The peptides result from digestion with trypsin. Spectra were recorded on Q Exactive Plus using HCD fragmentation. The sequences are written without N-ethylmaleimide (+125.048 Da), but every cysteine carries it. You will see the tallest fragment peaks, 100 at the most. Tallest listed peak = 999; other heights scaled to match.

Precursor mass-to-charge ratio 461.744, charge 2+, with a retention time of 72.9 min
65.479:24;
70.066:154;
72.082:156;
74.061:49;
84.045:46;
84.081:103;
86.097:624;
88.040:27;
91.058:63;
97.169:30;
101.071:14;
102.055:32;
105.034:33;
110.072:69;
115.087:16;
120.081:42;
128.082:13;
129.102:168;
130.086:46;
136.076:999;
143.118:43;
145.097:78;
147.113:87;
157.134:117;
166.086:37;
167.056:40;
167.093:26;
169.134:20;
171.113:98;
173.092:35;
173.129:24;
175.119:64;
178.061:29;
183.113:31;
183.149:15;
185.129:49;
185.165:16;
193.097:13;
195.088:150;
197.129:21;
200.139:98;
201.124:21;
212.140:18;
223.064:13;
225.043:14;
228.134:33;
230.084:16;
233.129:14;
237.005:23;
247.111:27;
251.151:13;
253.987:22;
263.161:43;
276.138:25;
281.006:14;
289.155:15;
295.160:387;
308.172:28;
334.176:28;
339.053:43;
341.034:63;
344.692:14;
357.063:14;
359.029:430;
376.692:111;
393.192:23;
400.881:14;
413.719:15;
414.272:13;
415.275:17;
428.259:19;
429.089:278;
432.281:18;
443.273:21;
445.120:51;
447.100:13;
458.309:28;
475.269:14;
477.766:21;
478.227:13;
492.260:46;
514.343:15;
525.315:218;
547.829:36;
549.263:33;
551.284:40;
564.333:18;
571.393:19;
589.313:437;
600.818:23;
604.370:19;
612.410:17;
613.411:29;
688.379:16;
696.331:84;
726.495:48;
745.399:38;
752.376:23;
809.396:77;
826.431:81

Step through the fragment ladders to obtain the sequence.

The precursor appears at m/z 461.744 with charge 2+; its neutral mass is 921.473 Da.

Here is the y series, read from the C-terminus and starting from water plus a proton (19.018):
y1 175.119: +156.101 = R
y3 393.192: +218.073 = a gap consistent with A + M(+15.99), or M + S
y4 492.260: +99.068 = V
y5 589.313: +97.053 = P
y6 752.376: +163.063 = Y
y7 809.396: +57.020 = G
From the last y ion to the whole peptide (MH+): 113.08 = L/I

The b-ion series, read from the N-terminus, with a start of 1.007 (one proton):
b2 171.113: +170.106 = a gap consistent with A + V, or G + L/I
b3 334.176: +163.063 = Y

Putting the steps together: LGYPV<218.073>R. This is not a full sequence. L stands for leucine or isoleucine, which have the same mass.

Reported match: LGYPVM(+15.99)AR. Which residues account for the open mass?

M(+15.99)A weighs 218.073, for the gap of 218.073.
The peptide's calculated mass is 921.474 Da.

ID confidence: 99%
Fragment assignments:
immonium P: 70.066
immonium V: 72.082
immonium L/I: 86.097
immonium Y: 136.076
a(2): 143.118
int. PV-CO: 169.134
b(2): 171.113
y(1): 175.119
int. PV: 197.129
int. VM(+15.99): 247.111
y(5)-CH4SO++: 263.161
y(5)++: 295.160
b(3): 334.176
y(6)-CH4SO++: 344.692
y(6)++: 376.692
y(3): 393.192
y(4)-CH4SO: 428.259
y(4): 492.260
y(5)-CH4SO: 525.315
y(5): 589.313
y(6)-CH4SO: 688.379
y(7)-CH4SO: 745.399
y(6): 752.376
y(7): 809.396